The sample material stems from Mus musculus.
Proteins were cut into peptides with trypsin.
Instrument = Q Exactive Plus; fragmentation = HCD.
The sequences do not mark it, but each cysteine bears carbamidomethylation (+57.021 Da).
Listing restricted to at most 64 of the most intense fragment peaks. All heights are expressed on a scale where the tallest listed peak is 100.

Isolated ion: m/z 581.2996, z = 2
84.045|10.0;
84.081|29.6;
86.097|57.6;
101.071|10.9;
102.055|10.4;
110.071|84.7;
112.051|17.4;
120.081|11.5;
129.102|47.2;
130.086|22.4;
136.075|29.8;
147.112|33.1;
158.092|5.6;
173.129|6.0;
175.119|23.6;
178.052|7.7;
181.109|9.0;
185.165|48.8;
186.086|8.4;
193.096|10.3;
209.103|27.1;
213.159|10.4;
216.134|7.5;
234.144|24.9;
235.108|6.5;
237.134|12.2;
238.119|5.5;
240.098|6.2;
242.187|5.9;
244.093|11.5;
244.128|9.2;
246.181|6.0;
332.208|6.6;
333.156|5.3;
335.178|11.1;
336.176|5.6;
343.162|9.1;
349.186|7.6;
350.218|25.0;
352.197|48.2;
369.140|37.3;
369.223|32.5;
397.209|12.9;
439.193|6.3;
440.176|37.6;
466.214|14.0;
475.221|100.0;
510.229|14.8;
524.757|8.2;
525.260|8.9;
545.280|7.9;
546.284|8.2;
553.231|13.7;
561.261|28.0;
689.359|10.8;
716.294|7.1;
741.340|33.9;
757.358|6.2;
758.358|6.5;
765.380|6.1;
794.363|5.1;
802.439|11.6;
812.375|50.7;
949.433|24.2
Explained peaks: y1 = 147.112 | y2 = 234.144 | y3 = 397.209 | y4 = 525.260 | y6 = 741.340 | y7 = 812.375 | y8 = 949.433 | y8 2+ = 475.221 | y9 2+ = 524.757 | b2 = 213.159 | b3 = 350.218 | b7 = 765.380 | y1-H2O = 129.102 | y1-NH3 = 130.086 | y2-H2O = 216.134 | y7-H2O = 794.363 | y8-H2O 2+ = 466.214 | b3-H2O = 332.208 | a2 = 185.165 | int. HA-CO = 181.109 | int. HA = 209.103 | int. VH = 237.134 | Imm-E-H2O = 84.045 | Imm-K-NH3 = 84.081 | Imm-L/I = 86.097 | Imm-Q = 101.071 | Imm-E = 102.055 | Imm-H = 110.071 | Imm-Y = 136.075
Candidate sequences:
1. LVHASEQYSK, near certain
Formula: C51H80N14O17; Calculated monoisotopic mass: 1160.5826 Da; Precursor error: +1.8 ppm; Intensity explained: 63%; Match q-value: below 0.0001; Protein match: Catenin delta-2 (Ctnnd2, O35927); Protein positions: 362-371; Species: Mus musculus; Measured neutral mass: 1160.585 Da; Order not fixed by the main ion series: S5-E6